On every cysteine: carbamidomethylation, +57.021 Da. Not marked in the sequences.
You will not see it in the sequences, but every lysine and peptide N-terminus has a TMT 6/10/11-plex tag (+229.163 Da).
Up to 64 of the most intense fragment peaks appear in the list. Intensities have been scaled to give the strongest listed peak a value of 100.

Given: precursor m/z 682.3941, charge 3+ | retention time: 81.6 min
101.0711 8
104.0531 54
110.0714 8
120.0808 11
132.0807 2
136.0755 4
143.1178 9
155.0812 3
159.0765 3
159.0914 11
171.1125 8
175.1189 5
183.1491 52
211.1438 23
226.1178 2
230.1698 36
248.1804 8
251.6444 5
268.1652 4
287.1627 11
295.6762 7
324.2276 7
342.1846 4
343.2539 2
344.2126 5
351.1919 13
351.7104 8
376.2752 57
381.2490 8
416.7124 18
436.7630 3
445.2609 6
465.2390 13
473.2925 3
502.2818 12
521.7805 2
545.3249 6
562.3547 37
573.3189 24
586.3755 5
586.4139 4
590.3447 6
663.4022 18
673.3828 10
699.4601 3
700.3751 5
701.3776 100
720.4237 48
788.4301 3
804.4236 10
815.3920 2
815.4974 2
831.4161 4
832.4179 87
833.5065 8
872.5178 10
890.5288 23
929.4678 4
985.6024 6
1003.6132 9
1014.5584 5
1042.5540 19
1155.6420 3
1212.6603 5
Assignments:
  101.0711 imm(Q)
  104.0531 imm(M)
  143.1178 LG-CO internal
  159.0765 TG internal
  159.0914 imm(W)
  171.1125 LG internal
  183.1491 PI-CO internal
  211.1438 PI internal
  230.1698 cleaved tag
  324.2276 PIL internal
  342.1846 MPI internal
  344.2126 b1
  351.7104 y4-H2O 2+
  376.2752 y1
  381.2490 PILG internal
  436.7630 y6-H2O 2+
  445.2609 b2
  502.2818 b3
  545.3249 y2-NH3
  562.3547 y2
  573.3189 b4
  663.4022 y3
  673.3828 a5
  701.3776 b5
  720.4237 y4
  804.4236 a6
  815.3920 b6-NH3
  815.4974 y5-H2O
  832.4179 b6
  833.5065 y5
  872.5178 y6-H2O
  890.5288 y6
  929.4678 b7
  985.6024 y7-H2O
  1003.6132 y7
  1014.5584 a8
  1042.5540 b8
  1155.6420 b9
  1212.6603 b10
Assignment: NTGAQMPILGLGTWK (0.99)
Chemical formula: C87[13C]8H155N21[15N]2O24S; Calculated monoisotopic mass: 2044.1545 Da; Mass error: +2.9 ppm; Matched intensity: 83%; Bond coverage: 14 of 14; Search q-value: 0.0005; Source protein: aldose reductase (LOC100700843, I3KJ81); Location: 8-22; Precursor neutral mass: 2044.160 Da; Order not fixed by the main ion series: none

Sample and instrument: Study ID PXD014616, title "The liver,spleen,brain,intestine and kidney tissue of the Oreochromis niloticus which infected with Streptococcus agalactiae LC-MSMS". Biological source: Oreochromis niloticus niloticus. Recorded for this sample: fraction: 10. The protein sample was treated with trypsin for digestion. Tandem mass spectra were obtained on Q Exactive by means of HCD fragmentation.